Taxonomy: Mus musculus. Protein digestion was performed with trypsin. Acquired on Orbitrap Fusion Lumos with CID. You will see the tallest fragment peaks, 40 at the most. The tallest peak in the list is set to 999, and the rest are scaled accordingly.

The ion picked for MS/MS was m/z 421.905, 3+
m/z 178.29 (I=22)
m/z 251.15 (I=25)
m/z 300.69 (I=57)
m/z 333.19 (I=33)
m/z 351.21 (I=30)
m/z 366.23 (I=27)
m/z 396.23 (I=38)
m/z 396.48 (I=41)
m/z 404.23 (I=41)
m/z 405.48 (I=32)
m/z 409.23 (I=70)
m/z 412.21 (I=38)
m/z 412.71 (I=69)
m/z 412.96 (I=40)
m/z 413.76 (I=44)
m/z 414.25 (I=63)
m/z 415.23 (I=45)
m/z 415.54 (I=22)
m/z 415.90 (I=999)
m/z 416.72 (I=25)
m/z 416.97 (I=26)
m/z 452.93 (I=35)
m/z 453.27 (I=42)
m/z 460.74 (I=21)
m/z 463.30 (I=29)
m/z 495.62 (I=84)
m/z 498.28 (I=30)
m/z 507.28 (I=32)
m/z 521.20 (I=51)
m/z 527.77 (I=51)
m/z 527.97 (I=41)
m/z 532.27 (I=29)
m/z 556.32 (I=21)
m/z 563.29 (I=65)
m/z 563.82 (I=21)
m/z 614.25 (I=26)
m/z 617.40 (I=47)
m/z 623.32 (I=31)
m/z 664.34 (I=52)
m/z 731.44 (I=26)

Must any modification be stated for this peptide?
None to report.

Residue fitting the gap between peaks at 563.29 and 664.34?
The separation is 101.05, consistent with threonine (T) at residue mass 101.05.

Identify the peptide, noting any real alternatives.
HLLVHTGARPY - 0.99

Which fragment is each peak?
b(2) 251.15, b(5)(2+) 300.69, b(6)(2+) 351.21, precursor-H2O(3+) 415.90, b(4) 463.30, y(9)-H2O(2+) 498.28, y(9)(2+) 507.28, y(5) 563.29, y(10)(2+) 563.82, y(6) 664.34

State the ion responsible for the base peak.
It is precursor-H2O(3+) at m/z 415.90: the whole peptide after loss of water.

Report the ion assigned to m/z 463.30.
Ion b(4) is the peak at m/z 463.30: the first 4 residues (HLLV), charge 1+.